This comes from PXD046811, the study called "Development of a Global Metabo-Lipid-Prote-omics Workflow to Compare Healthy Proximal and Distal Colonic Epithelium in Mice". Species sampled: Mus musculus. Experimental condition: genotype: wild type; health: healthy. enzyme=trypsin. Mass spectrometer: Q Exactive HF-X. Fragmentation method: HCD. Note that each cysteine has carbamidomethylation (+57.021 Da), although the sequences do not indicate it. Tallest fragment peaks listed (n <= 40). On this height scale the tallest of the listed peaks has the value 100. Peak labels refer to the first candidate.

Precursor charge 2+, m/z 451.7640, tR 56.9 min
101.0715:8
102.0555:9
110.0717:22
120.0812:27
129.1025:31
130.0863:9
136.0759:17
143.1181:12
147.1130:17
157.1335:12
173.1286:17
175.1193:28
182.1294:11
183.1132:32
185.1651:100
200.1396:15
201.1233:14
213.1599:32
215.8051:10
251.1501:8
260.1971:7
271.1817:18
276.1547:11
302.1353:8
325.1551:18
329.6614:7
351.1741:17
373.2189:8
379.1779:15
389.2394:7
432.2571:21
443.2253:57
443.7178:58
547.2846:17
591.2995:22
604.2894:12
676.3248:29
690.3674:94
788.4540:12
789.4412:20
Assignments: y1 at 147.1130, y2 at 276.1547, y3 at 389.2394, y5 at 591.2995, y6 at 690.3674, y7 at 789.4412, b2 at 213.1599, y1-H2O at 129.1025, y1-NH3 at 130.0863, a2 at 185.1651, internal VSD at 302.1353, E immonium at 102.0555
Putative peptide: LVVSDLEK (0.99)
Mods: none
Monoisotopic mass: 901.5120 Da
Share of listed intensity explained: 40%
Protein match: Sucrase-isomaltase, intestinal (Mgam2-ps, A0A571BDS5)
Observed mass: 901.513 Da
Order not shown by the fragments: S4-D5